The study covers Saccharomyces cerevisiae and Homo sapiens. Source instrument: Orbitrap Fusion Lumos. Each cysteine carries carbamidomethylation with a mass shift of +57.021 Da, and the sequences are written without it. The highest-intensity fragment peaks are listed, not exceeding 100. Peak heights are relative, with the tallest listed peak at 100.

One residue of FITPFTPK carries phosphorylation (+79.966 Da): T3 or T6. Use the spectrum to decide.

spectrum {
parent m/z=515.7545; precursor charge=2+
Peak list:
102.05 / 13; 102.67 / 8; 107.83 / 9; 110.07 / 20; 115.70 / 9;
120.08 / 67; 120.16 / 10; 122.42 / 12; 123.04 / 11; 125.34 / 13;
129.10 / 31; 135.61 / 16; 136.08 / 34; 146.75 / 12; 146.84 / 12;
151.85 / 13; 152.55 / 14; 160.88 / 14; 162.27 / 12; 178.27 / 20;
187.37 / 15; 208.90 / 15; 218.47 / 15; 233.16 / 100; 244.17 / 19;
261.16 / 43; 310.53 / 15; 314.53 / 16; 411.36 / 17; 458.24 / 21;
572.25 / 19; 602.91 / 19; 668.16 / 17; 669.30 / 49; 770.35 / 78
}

Site = T6; peptide = FITPFT[+79.9663]PK. What is seen for y(4) at 572.25 and y(5) at 669.30 fits T6 and does not fit T3.

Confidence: probable
Explained peaks:
a(2): 233.16
y(6): 770.35
immonium F: 120.08
y(5): 669.30
b(2): 261.16
y(1)-H2O: 129.10
y(2): 244.17
y(4): 572.25